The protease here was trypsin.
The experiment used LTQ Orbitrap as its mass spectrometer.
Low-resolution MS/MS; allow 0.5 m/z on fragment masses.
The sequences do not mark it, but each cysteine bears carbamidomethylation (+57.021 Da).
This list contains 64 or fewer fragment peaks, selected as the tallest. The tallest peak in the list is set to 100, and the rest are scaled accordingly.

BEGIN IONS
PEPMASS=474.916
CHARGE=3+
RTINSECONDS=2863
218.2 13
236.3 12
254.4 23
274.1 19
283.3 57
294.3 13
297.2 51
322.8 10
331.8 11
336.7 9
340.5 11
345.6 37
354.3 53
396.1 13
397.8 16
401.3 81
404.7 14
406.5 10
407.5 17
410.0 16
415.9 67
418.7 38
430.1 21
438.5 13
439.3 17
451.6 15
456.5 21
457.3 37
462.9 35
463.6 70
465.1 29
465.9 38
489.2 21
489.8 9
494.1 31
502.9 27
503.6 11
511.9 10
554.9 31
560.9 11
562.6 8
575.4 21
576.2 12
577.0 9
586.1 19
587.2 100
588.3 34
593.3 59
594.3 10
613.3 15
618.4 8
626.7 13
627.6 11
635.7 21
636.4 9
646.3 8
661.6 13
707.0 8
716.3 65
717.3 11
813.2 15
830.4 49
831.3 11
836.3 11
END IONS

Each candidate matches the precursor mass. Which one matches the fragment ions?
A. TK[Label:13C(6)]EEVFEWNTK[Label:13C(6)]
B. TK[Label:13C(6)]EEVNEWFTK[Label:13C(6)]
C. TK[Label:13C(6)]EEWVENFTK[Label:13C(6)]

B fits best. Matched b and y ions by option: 11 for A, 19 for B and 11 for C.

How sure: near certain, 99%
Explained peaks:
ion	m/z
y3	401.3
y4	587.2
y4++	294.3
y5	716.3
y6	830.4
y6++	415.9
y7++	465.1
y10++	661.6
b4	494.1
b5	593.3
b5++	297.2
b6++	354.3
b7	836.3
b7++	418.7
b8++	511.9
b10++	635.7
b2-H2O	218.2
y4 iso1	588.3
y5 iso1	717.3
y6 iso1	831.3